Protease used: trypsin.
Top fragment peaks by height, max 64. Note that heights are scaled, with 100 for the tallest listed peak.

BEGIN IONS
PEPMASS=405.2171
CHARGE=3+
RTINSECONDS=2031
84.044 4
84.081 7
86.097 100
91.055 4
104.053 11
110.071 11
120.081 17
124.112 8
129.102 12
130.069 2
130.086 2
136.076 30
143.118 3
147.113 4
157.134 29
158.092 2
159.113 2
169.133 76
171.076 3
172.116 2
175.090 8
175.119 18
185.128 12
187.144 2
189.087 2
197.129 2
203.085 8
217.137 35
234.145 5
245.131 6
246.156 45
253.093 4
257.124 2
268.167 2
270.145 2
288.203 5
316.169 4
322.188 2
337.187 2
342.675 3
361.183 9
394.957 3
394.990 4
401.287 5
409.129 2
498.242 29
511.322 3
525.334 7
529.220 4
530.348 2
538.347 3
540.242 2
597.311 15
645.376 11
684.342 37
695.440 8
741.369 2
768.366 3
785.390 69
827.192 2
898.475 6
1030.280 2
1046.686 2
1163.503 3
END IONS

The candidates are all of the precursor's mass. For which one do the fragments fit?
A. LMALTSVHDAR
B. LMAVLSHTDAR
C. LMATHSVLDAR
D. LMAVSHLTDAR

Option A: LMALTSVHDAR.

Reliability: almost certain, 99%
Explained peaks:
imm(L/I) 86.10
imm(M) 104.05
imm(H) 110.07
int AL-CO 157.13
y1-NH3 158.09
int TS-H2O 171.08
int MA-CO 175.09
y1 175.12
int AL 185.13
int TS 189.09
int MA 203.09
a2 217.14
b2 245.13
y2 246.16
int HD 253.09
b3 316.17
y6^2 342.68
y3 361.18
y4 498.24
y5 597.31
y6 684.34
y7-NH3 768.37
y7 785.39
y8 898.48